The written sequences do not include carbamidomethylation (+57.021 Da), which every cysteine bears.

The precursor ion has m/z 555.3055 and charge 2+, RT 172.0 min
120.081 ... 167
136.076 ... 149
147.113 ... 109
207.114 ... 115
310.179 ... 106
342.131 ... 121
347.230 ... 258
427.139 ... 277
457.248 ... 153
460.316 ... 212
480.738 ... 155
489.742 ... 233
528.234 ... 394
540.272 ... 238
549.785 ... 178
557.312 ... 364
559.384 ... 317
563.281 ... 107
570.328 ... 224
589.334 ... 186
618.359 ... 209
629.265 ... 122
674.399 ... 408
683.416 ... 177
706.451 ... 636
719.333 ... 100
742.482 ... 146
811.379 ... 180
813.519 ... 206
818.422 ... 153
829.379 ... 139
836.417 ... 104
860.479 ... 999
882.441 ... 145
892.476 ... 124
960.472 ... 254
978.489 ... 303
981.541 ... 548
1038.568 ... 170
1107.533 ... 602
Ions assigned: 120.081 imm F, 147.113 y1, 347.230 y3, 460.316 y4, 559.384 y5, 706.451 y6, 981.541 y8, 1038.568 y9
Top hit: AGGW(diox)FVISIK
Confidence: fairly high, 90%
Molecular formula: C53H80N12O14
Theoretical neutral mass: 1108.5917 Da
Precursor error: +4.3 ppm
Matched intensity: 25%
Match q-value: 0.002
Measured neutral mass: 1108.596 Da

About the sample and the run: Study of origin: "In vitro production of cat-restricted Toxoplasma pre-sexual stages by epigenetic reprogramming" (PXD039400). Species listed for the study: Homo sapiens and Toxoplasma gondii RH. Sample details: strain: RH AP2XII-1 mAID / AP2XI-2 mAID; material: infected human foreskin fibroblast cells; genotype: AP2XII-1 and AP2XI-2 conditional double knockdown (auxin-inducible degron); treatment: indole-3-acetic acid (AP2 depletion); time: 48 h; medium: DMEM with 10% fetal bovine serum. Protease used: trypsin. Mass spectrometer used: Q Exactive HF.